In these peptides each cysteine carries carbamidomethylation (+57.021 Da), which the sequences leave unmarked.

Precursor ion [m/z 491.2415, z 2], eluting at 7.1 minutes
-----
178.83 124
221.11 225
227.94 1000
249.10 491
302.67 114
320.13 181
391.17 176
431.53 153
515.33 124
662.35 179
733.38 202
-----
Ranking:
- (-17.03)-QHAASAAQSK 90%
PTMs: cyclisation to pyroglutamate on the N-terminus
Formula: C40H64N14O15
Calculated mass: 980.4676 Da
Error: +0.9 ppm
Intensity explained: 49%
Source protein: Actin-binding LIM protein 1 (GW7_14653, G5BKA9)
Location: 593-602
Order taken from the database: Q1-H2, S5-K10
Fragment matches: 662.35 [y7]; 733.38 [y8]; 249.10 [b2]; 320.13 [b3]; 391.17 [b4]; 221.11 [a2]

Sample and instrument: Species listed for the study: Mus musculus and Heterocephalus glaber. Sample details: extract: in-gel tryptic digest. Protease used: trypsin. Data were collected with HCD fragmentation on Orbitrap Exploris 480.